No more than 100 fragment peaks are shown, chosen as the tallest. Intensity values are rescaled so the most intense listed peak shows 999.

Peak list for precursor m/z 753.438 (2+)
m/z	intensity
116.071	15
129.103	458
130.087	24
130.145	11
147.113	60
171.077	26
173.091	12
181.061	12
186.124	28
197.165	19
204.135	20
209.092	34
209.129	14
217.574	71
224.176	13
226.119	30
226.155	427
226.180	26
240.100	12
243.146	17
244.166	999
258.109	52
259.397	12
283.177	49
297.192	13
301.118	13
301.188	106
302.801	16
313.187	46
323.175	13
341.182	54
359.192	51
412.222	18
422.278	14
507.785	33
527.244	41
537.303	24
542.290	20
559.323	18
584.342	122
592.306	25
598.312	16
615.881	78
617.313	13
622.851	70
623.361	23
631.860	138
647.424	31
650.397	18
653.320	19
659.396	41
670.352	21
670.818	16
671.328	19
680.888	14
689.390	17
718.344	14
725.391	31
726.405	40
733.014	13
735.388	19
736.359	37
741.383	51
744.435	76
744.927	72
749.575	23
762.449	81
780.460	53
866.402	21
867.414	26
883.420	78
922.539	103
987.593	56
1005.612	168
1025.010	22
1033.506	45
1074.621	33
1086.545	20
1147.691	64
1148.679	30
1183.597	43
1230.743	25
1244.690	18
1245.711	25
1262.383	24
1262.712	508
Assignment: STSPKPKPVPKDPK
Match confidence: 0.99
Formula: C68H116N18O20 | Calculated monoisotopic mass: 1504.8613 Da | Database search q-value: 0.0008 | Protein: E3 ubiquitin-protein ligase MYCBP2 (Mycbp2, Q7TPH6) | Position in protein: 2968-2981 | Species: Mus musculus | Measured neutral mass: 1504.861 Da
Assignments: 129.10 -> y1-H2O, 130.09 -> y1-NH3, 147.11 -> y1, 171.08 -> b2-H2O, 226.16 -> y2-H2O, 244.17 -> y2, 258.11 -> b3-H2O, 313.19 -> internal SPK, 341.18 -> y3-H2O, 359.19 -> y3, 422.28 -> internal PKPV, 537.30 -> internal PVPKD, 584.34 -> y5, 598.31 -> b6, 615.88 -> y11(2+), 622.85 -> b12-H2O(2+), 631.86 -> b12(2+), 647.42 -> internal PKPKPV, 650.40 -> y12-H2O(2+), 659.40 -> y12(2+), 726.41 -> b7, 744.44 -> p-H2O(2+), 744.93 -> p-NH3(2+), 762.45 -> y7-H2O, 780.46 -> y7, 922.54 -> b9, 987.59 -> y9-H2O, 1005.61 -> y9, 1147.69 -> b11, 1230.74 -> y11, 1244.69 -> b12-H2O, 1262.71 -> b12

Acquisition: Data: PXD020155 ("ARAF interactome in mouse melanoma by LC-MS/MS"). The specimen is from Mus musculus. Sample details: strain: NRAS-mutated mouse melanoma cells; material: cultured melanoma cells; medium: HAM F-12 with 10% fetal bovine serum; extract: anti-ARAF immunoprecipitation, on-bead tryptic digest. Enzymatic digestion was performed using trypsin. Fragmentation: HCD; instrument: Q Exactive HF-X.